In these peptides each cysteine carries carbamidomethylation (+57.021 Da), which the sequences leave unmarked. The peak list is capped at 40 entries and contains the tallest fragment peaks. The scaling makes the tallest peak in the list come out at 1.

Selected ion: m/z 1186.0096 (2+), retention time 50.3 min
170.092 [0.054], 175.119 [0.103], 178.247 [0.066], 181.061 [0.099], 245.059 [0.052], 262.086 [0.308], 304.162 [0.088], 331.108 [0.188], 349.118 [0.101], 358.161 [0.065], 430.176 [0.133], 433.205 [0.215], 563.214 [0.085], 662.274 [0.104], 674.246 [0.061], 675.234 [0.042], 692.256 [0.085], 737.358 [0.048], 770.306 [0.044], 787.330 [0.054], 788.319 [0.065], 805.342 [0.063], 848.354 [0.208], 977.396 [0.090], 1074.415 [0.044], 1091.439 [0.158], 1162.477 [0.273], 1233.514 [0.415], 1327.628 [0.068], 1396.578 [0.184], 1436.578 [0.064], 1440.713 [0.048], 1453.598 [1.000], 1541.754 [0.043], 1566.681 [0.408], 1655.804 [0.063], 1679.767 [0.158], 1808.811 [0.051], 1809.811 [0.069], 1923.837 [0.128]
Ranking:
1. NM[Oxidation]SVDELIGYAANEWNDEER (firm, 99%)
Elemental formula: C99H147N27O39S; Share of listed intensity explained: 90%; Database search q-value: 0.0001; Order not shown by the fragments: N1-M2, N16-D17
Assignments:
170.092 [0.054] <unknown>, 175.119 [0.103] <y1>, 178.247 [0.066] <unknown>, 181.061 [0.099] <unknown>, 245.059 [0.052] <b2-NH3>, 262.086 [0.308] <b2>, 304.162 [0.088] <y2>, 331.108 [0.188] <b3-H2O>, 349.118 [0.101] <b3>, 358.161 [0.065] <internal DEL>, 430.176 [0.133] <b4-H2O>, 433.205 [0.215] <y3>, 563.214 [0.085] <b5>, 662.274 [0.104] <y5>, 674.246 [0.061] <b6-H2O>, 675.234 [0.042] <b6-NH3>, 692.256 [0.085] <b6>, 737.358 [0.048] <unknown>, 770.306 [0.044] <unknown>, 787.330 [0.054] <b7-H2O>, 788.319 [0.065] <b7-NH3>, 805.342 [0.063] <b7>, 848.354 [0.208] <y6>, 977.396 [0.090] <y7>, 1074.415 [0.044] <y8-NH3>, 1091.439 [0.158] <y8>, 1162.477 [0.273] <y9>, 1233.514 [0.415] <y10>, 1327.628 [0.068] <unknown>, 1396.578 [0.184] <y11>, 1436.578 [0.064] <y12-NH3>, 1440.713 [0.048] <unknown>, 1453.598 [1.000] <y12>, 1541.754 [0.043] <unknown>, 1566.681 [0.408] <y13>, 1655.804 [0.063] <unknown>, 1679.767 [0.158] <y14>, 1808.811 [0.051] <y15>, 1809.811 [0.069] <y15 13C>, 1923.837 [0.128] <y16>

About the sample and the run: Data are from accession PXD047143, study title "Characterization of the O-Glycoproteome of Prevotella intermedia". The sample comes from Prevotella intermedia ATCC 25611 = DSM 20706. Experimental condition: strain: ATCC 25611. The protein sample was treated with trypsin for digestion. Instrument used: Orbitrap Fusion Lumos.